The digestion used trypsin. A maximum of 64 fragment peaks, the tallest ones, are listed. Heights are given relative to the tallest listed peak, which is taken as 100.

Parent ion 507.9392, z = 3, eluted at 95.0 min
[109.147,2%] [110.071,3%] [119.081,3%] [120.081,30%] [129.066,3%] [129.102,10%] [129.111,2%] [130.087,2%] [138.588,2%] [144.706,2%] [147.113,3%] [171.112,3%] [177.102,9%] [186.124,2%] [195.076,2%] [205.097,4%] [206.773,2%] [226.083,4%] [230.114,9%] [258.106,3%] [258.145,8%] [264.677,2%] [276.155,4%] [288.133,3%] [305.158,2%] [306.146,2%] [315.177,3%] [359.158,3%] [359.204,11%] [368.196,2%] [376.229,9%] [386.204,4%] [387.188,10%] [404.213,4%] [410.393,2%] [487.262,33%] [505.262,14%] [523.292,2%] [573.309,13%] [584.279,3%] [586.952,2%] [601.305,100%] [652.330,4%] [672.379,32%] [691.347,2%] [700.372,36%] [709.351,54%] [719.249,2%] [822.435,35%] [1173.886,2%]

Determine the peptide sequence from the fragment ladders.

The precursor, m/z 507.9392 with charge state 3+, has neutral mass 1520.796 Da.

Start at 19.018 (water plus a proton) and follow the y series from the C-terminus:
y1 147.113: +128.095 = K
y2 276.155: +129.042 = E
y3 404.213: +128.058 = Q
y4 505.262: +101.049 = T
y5 652.330: +147.068 = F
y6 709.351: +57.021 = G
y7 822.435: +113.084 = L/I
MH+ minus the last y ion: 699.37 = a gap (residues unknown)

The b ladder begins at 1.007 (a proton) and is read from the N-terminus:
b(n) 359.204: +358.197 = a gap (residues unknown)
b(n) 487.262: +128.058 = Q
b(n) 601.305: +114.043 = N
b(n) 700.372: +99.067 = V

Partial sequence: <gap 358.197>QNVLGFTQEK. L is written for L/I.

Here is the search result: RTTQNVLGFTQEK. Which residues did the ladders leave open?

RTT weighs 358.196, for the gap of 358.197.
Peptide mass: 1520.795 Da (calculated).

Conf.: 0.99
Explained peaks:
* 601.305 = b5+
* 709.351 = y6+
* 700.372 = b6+
* 822.435 = y7+
* 487.262 = b4+
* 672.379 = a6+
* 120.081 = Imm-F
* 505.262 = y4+
* 573.309 = a5+
* 359.204 = b3+
* 129.102 = y1-H2O+
* 387.188 = y3-NH3+
* 230.114 = int(TQ)
* 177.102 = int(GF-CO)
* 258.145 = y2-H2O+
* 404.213 = y3+
* 652.330 = y5+
* 386.204 = y3-H2O+
* 205.097 = int(GF)
* 276.155 = y2+
* 147.113 = y1+
* 359.158 = int(TQE)
* 584.279 = b5-NH3+
* 288.133 = int(GFT-H2O)
* 171.112 = int(LG)
* 258.106 = int(QE)
* 130.087 = y1-NH3+
* 306.146 = int(GFT)
* 691.347 = y6-H2O+
* 129.111 = a1+